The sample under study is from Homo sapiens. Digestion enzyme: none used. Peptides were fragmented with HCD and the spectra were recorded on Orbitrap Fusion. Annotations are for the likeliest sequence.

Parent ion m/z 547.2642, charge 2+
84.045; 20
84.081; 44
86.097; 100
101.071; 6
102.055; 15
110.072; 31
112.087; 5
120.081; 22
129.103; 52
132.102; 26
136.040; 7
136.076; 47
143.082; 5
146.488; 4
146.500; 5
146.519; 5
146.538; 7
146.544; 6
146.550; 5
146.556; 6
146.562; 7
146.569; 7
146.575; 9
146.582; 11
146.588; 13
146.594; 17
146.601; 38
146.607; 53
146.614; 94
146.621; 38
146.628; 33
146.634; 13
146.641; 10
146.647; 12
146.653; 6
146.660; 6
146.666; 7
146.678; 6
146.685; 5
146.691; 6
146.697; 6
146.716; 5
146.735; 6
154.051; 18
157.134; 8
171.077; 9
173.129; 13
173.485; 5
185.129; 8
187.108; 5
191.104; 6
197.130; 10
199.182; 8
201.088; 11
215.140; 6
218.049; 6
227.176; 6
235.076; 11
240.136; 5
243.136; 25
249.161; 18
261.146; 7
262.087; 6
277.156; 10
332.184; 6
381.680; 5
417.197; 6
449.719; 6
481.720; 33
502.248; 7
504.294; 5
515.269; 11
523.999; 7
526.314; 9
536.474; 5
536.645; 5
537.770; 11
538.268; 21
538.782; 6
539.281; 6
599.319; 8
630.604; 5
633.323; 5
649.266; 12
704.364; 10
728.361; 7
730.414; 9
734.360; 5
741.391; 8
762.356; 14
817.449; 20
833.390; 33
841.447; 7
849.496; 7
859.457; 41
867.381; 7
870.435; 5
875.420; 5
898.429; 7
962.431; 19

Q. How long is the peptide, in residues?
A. It has 9 residues.

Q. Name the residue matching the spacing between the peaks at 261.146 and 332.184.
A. With a residue mass of 71.037, alanine (A) matches the gap of 71.038.

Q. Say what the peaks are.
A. 132.10 [y1+]; 261.15 [y2+]; 332.18 [y3+]; 730.41 [y6+]; 859.46 [y7+]; 235.08 [b2+]; 649.27 [b5+]; 762.36 [b6+]; 381.68 [b6++]; 833.39 [b7+]; 417.20 [b7++]; 962.43 [b8+]; 481.72 [b8++]; 243.14 [y2-H2O+]; 841.45 [y7-H2O+]; 171.08 [b2-CH4SO+]; 898.43 [b8-CH4SO+]; 734.36 [a6+]; 515.27 [precursor-CH4SO++]; 84.05 [immonium E-H2O]; 86.10 [immonium L/I]; 102.06 [immonium E]; 112.09 [immonium R-NH3]

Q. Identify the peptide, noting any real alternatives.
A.
* SM[Oxidation]EERIAEL, 99%